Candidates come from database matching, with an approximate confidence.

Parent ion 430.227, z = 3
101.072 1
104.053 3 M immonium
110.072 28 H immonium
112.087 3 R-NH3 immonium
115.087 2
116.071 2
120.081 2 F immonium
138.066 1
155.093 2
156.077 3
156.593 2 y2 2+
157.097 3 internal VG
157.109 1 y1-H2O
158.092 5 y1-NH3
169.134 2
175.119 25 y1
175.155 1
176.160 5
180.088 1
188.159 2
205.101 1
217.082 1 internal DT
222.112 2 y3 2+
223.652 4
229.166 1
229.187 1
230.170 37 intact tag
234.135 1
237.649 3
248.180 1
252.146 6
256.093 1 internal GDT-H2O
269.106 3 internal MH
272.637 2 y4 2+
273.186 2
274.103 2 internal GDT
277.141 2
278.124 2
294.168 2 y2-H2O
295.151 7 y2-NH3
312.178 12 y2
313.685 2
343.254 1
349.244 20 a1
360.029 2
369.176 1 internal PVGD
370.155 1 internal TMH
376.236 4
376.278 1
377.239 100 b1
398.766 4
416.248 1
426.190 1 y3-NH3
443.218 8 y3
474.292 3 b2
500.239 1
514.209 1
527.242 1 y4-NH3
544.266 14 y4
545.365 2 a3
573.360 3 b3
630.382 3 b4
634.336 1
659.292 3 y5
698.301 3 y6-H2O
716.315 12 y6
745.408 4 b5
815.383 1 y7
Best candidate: [+229.1629]-FPVGDTMHR - very high
Modifications: a TMT 6/10/11-plex tag on the N-terminus
Theoretical neutral mass: 1287.6597 Da
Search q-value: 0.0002
Protein match: Inter-alpha-trypsin inhibitor heavy chain 4 (ITIH4, A0A8C0M760)

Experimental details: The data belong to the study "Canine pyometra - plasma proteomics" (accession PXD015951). This sample is of Canis lupus familiaris origin. Conditions of this sample: material: blood plasma. Cleaved with trypsin. Spectra were acquired on Q Exactive Plus.